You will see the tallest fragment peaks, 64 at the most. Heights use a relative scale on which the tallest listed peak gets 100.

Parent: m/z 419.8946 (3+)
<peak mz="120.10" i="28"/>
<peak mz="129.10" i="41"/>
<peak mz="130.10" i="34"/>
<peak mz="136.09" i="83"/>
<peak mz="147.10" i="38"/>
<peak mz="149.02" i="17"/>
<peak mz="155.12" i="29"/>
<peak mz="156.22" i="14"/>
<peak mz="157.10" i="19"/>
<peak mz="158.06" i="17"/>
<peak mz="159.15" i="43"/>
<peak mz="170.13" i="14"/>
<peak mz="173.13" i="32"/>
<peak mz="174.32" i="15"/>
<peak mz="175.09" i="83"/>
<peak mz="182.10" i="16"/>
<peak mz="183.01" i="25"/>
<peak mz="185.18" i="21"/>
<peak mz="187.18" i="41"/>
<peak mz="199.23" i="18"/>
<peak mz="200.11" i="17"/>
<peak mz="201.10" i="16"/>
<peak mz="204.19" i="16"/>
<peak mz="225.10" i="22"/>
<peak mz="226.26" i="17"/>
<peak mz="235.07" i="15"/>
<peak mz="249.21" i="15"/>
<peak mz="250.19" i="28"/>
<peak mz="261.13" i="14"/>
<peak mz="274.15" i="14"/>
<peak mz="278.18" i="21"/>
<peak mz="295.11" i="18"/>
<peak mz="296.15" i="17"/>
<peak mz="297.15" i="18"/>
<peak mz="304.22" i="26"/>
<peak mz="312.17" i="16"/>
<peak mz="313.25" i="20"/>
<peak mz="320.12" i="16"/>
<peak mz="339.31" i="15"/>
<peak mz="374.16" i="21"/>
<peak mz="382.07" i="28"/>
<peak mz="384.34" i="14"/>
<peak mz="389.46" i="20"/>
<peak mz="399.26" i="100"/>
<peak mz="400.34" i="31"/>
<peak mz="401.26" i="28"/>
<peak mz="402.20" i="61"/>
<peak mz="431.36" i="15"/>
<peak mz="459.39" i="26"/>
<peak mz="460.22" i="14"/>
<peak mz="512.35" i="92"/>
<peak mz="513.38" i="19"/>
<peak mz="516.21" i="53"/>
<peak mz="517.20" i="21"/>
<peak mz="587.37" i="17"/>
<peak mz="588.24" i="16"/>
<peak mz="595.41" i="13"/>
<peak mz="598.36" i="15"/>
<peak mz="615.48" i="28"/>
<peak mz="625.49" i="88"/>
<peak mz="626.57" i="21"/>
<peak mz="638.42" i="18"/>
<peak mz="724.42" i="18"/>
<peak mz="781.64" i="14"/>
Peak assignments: y1 +R = 175.09 | y2 +H = 312.17 | y3 +S = 399.26 | y4 +I = 512.35 | y5 +I = 625.49 | y5++ = 313.25 | y6 +V = 724.42 | y7 +G = 781.64 | b2-H2O = 182.10 | b3-NH3 = 297.15 | Y immonium = 136.09 | y3 13C = 400.34 | y4 13C = 513.38 | y5 13C = 626.57
Potential peptides:
1. QANYGVIISHR | almost certain
Explained intensity: 35%; Bonds covered: 7 of 10; Source protein: Enolase (eno, P57492); Measured neutral mass: 1256.662 Da; Order not fixed by the main ion series: Q1-Y4

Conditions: The sample was prepared from Buchnera aphidicola str. APS (Acyrthosiphon pisum). Sample details: strain: APS (symbiont of Acyrthosiphon pisum); material: Buchnera cells isolated from pea aphids; host: Acyrthosiphon pisum line LSR1, 4th instar. enzyme=trypsin. The instrument was Orbitrap Fusion. The fragment scans are low resolution (about ±0.5 m/z).